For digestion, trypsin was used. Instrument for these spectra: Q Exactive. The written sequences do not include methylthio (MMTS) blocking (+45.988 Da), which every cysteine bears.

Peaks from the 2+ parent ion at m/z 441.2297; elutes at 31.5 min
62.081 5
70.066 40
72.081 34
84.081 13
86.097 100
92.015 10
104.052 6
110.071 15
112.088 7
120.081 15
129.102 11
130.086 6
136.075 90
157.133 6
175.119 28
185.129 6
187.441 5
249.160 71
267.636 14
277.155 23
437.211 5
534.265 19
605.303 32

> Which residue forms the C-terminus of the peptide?
R, arginine.

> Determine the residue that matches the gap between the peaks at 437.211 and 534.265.
Subtraction gives 97.054, which matches the residue mass of proline (P) (97.053).

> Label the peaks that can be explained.
70.066  immonium P
86.097  immonium L/I
112.088  immonium R-NH3
120.081  immonium F
136.075  immonium Y
157.133  int(IA-CO)
175.119  y1
185.129  int(IA)
249.160  a2
267.636  y4^2
277.155  b2
437.211  y3
534.265  y4
605.303  y5

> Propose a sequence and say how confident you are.
YIAPFDR, 0.95

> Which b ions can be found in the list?
b2.

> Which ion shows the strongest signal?
The ion at m/z 86.097 is immonium L/I, corresponding to the immonium ion of leucine or isoleucine.

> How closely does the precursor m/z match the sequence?
Theoretical m/z 441.2294; mass error +0.6 ppm.

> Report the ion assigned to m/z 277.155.
Peak at m/z 277.155, assigned b2: the first 2 residues (YI), charge 1+.